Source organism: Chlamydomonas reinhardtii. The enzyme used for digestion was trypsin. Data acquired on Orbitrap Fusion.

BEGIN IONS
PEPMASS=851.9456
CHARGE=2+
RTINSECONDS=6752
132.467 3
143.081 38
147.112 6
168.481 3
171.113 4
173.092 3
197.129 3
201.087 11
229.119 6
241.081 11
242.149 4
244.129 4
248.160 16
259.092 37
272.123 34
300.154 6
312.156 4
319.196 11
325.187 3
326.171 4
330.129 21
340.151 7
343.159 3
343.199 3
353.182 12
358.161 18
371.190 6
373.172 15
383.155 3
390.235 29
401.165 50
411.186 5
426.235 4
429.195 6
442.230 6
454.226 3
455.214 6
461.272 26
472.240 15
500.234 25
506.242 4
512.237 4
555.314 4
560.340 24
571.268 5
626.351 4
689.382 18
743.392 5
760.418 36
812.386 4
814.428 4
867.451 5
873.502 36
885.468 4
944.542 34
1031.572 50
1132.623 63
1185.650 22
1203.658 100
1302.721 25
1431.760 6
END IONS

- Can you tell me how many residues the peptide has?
  18 residues in total.

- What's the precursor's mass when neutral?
  1701.877 Da. Working: subtract the proton mass 1.00728 from the m/z, then multiply by 2.

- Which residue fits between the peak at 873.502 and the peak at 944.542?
  With a residue mass of 71.037, alanine (A) matches the gap of 71.040.

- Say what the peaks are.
  - b2, 143.081
- y1, 147.112
- VA internal, 171.113
- AT internal, 173.092
- AE internal, 201.087
- EV internal, 229.119
- EE-H2O internal, 241.081
- VAA internal, 242.149
- a3, 244.129
- y2, 248.160
- EE internal, 259.092
- b3, 272.123
- EVA internal, 300.154
- y3, 319.196
- AEE internal, 330.129
- EEV-H2O internal, 340.151
- SALA internal, 343.199
- EEV internal, 358.161
- AEVA internal, 371.190
- a4, 373.172
- b4-H2O, 383.155
- y4, 390.235
- b4, 401.165
- AEEV internal, 429.195
- y5, 461.272
- a5, 472.240
- b5, 500.234
- y6, 560.340
- b6, 571.268
- y7, 689.382
- y8-NH3, 743.392
- y8, 760.418
- b9-H2O, 812.386
- y9, 873.502
- y10, 944.542
- y11, 1031.572
- y12, 1132.623
- y13-H2O, 1185.650
- y13, 1203.658
- y14, 1302.721
- y15, 1431.760

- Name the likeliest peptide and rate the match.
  {"AAEEVATSALAEVAAATK": 0.99}

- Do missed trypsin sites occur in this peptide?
  It has none.

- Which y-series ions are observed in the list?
  y1, y2, y3, y4, y5, y6, y7, y8, y9, y10, y11, y12, y13, y14 and y15.